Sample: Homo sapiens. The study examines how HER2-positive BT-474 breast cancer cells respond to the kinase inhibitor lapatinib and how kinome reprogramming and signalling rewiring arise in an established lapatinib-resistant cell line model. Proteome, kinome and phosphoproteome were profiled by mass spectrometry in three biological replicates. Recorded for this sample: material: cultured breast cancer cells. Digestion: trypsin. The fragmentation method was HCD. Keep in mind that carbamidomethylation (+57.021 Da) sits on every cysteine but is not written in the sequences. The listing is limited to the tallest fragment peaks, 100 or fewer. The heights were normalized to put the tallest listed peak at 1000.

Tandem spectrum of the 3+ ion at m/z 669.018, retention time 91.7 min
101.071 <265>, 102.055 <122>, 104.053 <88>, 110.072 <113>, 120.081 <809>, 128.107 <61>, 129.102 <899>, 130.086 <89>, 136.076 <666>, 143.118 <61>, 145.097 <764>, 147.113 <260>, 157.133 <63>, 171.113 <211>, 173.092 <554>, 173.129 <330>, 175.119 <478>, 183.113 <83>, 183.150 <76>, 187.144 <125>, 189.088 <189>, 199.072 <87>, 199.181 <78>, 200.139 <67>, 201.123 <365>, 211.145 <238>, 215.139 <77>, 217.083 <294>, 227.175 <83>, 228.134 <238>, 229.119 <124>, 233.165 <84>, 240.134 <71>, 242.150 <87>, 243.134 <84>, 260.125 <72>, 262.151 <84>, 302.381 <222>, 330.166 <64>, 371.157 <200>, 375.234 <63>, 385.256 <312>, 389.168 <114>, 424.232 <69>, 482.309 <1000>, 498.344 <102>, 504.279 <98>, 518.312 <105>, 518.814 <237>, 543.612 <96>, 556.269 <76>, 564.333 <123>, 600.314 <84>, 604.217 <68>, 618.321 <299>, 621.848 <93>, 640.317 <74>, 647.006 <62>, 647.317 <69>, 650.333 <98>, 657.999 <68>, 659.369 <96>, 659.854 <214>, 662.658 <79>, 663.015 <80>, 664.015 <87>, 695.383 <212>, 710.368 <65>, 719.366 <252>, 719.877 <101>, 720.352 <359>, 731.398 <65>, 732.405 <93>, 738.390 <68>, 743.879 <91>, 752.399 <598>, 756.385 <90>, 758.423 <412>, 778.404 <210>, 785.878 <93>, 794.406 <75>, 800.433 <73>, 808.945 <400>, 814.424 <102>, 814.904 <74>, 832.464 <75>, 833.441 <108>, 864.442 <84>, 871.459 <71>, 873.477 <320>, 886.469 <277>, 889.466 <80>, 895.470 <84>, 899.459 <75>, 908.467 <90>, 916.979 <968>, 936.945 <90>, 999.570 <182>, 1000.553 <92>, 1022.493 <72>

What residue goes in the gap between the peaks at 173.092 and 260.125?
The separation is 87.033, consistent with serine (S) at residue mass 87.032.

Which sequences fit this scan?
TASEINFDKLQFEPPLR
Confidence: 99%

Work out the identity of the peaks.
ion	m/z
immonium Q	101.071
immonium E	102.055
immonium F	120.081
a2	145.097
b2	173.092
y1	175.119
int(PL-CO)	183.150
int(SE-CO)	189.088
int(SE-H2O)	199.072
int(IN-CO)	200.139
int(PL)	211.145
int(EI-CO)	215.139
int(SE)	217.083
int(IN)	228.134
int(LQ)	242.150
int(EI)	243.134
b3	260.125
int(SEI)	330.166
b4-H2O	371.157
y3	385.256
b4	389.168
y4	482.309
int(FDKL)	504.279
y9(2+)	564.333
y10(2+)	621.848
prec-H2O(3+)	663.015
y11(2+)	695.383
y12(2+)	752.399
y6	758.423
y13-NH3(2+)	800.433
y13(2+)	808.945
y14(2+)	873.477
y7	886.469
y15-NH3(2+)	908.467
y15(2+)	916.979
y8	999.570

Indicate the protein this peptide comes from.
Mitogen-activated protein kinase kinase kinase kinase 5 (MAP4K5, Q9Y4K4), residues 333 to 349.

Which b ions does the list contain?
b2, b3 and b4.